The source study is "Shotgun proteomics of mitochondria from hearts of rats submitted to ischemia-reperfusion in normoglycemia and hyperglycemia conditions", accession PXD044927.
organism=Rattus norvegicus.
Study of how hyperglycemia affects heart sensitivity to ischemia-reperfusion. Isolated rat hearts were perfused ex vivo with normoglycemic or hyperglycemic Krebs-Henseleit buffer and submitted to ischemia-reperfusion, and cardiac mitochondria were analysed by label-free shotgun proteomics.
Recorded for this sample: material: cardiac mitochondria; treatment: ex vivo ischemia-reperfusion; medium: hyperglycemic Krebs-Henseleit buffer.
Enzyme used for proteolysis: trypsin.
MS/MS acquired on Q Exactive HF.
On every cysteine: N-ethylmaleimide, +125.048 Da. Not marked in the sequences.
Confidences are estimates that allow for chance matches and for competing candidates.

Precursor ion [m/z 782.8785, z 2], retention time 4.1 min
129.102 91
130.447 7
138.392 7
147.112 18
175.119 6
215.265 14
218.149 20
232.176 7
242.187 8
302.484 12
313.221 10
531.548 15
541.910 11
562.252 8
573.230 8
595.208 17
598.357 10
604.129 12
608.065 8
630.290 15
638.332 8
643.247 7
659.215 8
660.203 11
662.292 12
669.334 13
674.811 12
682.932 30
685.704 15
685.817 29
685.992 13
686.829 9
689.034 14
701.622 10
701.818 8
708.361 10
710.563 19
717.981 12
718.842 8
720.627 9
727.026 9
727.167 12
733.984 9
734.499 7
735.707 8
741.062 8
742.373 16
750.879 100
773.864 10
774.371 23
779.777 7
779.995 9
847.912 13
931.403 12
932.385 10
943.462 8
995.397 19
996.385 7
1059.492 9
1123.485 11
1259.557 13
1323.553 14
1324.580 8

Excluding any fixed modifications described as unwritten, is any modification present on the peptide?
Yes. Modification list: oxidation on M9.

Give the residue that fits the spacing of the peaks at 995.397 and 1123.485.
Difference 128.088, in line with lysine (K) (residue mass 128.095).

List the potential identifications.
KLAEKDEEM(ox)EQAK
How sure: 99%

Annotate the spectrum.
129.102 y(1)-H2O+
147.112 y(1)+
218.149 y(2)+
242.187 b(2)+
313.221 b(3)+
562.252 y(9)++
630.290 y(11)-CH4SO++
662.292 y(11)++
686.829 y(12)-CH4SO++
718.842 y(12)++
750.879 prec-CH4SO++
773.864 prec-H2O++
774.371 prec-NH3++
931.403 y(8)-CH4SO+
943.462 b(8)+
995.397 y(8)+
1059.492 y(9)-CH4SO+
1123.485 y(9)+
1323.553 y(11)+

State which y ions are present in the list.
y1, y2, y8, y9, y11 and y12.

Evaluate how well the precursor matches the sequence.
theoretical_mz=782.8798; error=-1.7 ppm.